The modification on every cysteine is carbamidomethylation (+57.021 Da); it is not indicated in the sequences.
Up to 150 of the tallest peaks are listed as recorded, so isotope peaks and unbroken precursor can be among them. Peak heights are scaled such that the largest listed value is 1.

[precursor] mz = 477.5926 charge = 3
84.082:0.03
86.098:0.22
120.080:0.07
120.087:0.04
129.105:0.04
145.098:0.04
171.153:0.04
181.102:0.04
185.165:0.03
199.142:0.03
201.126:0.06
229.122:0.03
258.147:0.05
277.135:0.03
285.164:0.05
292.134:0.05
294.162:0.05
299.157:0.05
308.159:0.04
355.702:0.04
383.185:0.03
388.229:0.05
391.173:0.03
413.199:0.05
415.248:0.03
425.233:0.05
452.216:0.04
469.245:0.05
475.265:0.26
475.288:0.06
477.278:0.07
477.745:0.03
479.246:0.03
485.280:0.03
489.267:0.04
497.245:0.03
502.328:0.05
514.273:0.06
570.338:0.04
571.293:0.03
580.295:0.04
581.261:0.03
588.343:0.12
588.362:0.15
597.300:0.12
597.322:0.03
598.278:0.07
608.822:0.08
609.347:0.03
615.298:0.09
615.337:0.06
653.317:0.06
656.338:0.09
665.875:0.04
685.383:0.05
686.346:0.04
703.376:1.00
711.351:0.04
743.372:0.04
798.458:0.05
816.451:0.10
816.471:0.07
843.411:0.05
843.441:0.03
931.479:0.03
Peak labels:
388.23  y(3)
475.27  y(4)
588.34  y(5)
703.38  y(6)
816.45  y(7)
615.30  b(6)
843.41  b(8)
570.34  y(5)-H2O
686.35  y(6)-NH3
798.46  y(7)-H2O
383.19  b(4)-NH3
497.25  b(5)-NH3
597.30  b(6)-H2O
598.28  b(6)-NH3
711.35  b(7)-NH3
145.10  a(2)
86.10  imm L/I
Match: TALNNTLDLSNVR
ID confidence: 90%
Modified residues: none; Elemental formula: C59H103N19O22; Calculated monoisotopic mass: 1429.7525 Da; Error: +2.4 ppm; Cleavages seen: 5 of 12; Protein: WASH complex subunit 5 (WASHC5, Q12768); Measured neutral mass: 1429.756 Da; Order not fixed by the main ion series: T1-T6, N11-R13

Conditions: The material is from Homo sapiens. The protease used was trypsin. The experiment used TripleTOF 5600 as its mass spectrometer.